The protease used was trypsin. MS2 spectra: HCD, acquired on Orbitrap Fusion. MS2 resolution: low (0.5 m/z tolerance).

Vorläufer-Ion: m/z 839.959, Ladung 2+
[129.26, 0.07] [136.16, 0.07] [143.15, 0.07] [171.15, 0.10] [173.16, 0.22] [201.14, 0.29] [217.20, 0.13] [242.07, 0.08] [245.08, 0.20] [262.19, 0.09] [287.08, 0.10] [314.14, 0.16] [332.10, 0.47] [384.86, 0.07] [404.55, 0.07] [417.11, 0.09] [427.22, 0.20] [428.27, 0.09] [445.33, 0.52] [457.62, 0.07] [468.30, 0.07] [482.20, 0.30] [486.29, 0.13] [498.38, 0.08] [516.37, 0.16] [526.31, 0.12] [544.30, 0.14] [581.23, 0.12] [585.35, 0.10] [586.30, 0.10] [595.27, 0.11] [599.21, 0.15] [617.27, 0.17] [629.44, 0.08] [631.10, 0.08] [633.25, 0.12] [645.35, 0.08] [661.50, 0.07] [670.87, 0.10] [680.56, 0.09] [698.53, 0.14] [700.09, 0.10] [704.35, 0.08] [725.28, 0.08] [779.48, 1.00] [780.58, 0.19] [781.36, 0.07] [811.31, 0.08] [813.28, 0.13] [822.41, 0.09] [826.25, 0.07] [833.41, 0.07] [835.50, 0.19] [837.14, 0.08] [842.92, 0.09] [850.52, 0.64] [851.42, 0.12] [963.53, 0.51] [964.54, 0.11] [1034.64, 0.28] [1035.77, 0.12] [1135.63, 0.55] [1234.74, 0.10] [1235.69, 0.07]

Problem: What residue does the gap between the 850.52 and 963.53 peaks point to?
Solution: The spacing of 113.01 matches leucine or isoleucine (L/I), whose residue mass is 113.08.

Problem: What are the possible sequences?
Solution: SLMLVTALAPSIGYDK
How sure: 99%

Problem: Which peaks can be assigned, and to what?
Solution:
- y2, 262.19
- y4, 482.20
- y5, 595.27
- y7, 779.48
- y8, 850.52
- y9, 963.53
- y10, 1034.64
- y11, 1135.63
- y12, 1234.74
- b2, 201.14
- b3, 332.10
- b4, 445.33
- b5, 544.30
- b6, 645.35
- y1-H2O, 129.26
- y2-NH3, 245.08
- y8-NH3, 833.41
- b3-H2O, 314.14
- b4-H2O, 427.22
- b5-H2O, 526.31
- b7-H2O, 698.53
- b8-H2O, 811.31
- a2, 173.16
- a5, 516.37
- a6, 617.27
- imm. Y, 136.16
- y7 13C, 780.58
- y8 13C, 851.42
- y9 13C, 964.54
- y10 13C, 1035.77
- y12 13C, 1235.69